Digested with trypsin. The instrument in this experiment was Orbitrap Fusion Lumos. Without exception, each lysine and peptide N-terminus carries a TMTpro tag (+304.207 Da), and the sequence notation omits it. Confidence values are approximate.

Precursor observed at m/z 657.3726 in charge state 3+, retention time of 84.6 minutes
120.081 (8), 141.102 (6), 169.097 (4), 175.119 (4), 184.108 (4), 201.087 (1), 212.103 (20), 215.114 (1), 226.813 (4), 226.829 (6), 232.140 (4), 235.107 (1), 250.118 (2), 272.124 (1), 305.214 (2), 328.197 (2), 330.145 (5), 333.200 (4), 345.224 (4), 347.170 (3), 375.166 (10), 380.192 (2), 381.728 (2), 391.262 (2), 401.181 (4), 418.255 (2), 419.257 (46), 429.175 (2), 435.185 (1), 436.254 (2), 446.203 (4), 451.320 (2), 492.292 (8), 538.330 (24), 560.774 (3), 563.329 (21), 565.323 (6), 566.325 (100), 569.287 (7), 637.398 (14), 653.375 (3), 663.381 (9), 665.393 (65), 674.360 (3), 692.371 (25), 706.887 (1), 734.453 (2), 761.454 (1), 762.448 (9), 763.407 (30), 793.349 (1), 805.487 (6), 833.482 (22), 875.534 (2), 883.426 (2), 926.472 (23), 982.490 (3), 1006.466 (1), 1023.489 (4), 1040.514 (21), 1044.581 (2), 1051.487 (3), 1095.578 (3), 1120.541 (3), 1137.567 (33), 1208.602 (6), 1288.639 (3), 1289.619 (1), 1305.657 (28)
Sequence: MINVLLVDDHELVR
Probability: 90%
PTMs: only the fixed ones
Calculated monoisotopic mass: 1969.0991 Da
Mass error: -1.6 ppm
Bond coverage: 8 of 13
Neutral mass: 1969.096 Da
Order taken from the database: I2-N3, H10-V13
Identified fragments: 175.119 -> y1, 305.214 -> tag ion, 436.254 -> b1, 653.375 -> y5, 663.381 -> b3, 734.453 -> a4, 762.448 -> b4, 875.534 -> b5, 883.426 -> y7, 982.490 -> y8, 1095.578 -> y9
Likely co-fragmented peptide: NFVPAPNYAEAFLGR, charge 3, m/z 657.35; its peaks: 232.140 -> y2, 345.224 -> y3, 492.292 -> y4, 563.329 -> y5, 566.325 -> b2, 665.393 -> b3, 692.371 -> y6, 763.407 -> y7, 833.482 -> b5, 926.472 -> y8, 1040.514 -> y9, 1044.581 -> b7, 1137.567 -> y10, 1208.602 -> y11, 1305.657 -> y12